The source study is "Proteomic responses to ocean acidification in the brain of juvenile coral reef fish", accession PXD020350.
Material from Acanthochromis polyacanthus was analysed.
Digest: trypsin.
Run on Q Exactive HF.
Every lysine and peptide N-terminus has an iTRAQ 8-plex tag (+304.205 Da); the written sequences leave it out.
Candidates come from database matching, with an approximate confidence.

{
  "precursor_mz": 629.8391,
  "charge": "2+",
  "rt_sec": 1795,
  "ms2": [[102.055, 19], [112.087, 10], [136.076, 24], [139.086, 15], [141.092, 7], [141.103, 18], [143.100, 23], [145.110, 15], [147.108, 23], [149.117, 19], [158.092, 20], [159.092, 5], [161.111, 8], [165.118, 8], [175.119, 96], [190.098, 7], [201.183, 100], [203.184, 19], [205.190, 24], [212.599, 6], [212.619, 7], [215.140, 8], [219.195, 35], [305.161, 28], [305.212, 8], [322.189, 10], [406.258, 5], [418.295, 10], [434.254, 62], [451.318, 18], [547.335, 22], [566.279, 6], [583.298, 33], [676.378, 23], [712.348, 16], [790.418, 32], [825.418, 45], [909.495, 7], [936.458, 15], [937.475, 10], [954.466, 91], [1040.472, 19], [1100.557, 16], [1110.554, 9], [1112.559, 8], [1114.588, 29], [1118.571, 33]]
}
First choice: ELENFFR (confidence 0.99)
Matched intensity: 42%
Precursor neutral mass: 1257.664 Da
Order taken from the database: none
Identified fragments:
E immonium: 102.055
R-NH3 immonium: 112.087
y1-NH3: 158.092
y1: 175.119
y2-NH3: 305.161
cleaved tag: 305.212
y2: 322.189
a1: 406.258
b1: 434.254
b2: 547.335
y4-NH3: 566.279
y4: 583.298
b3: 676.378
y5: 712.348
b4: 790.418
y6: 825.418
a5: 909.495
b5: 937.475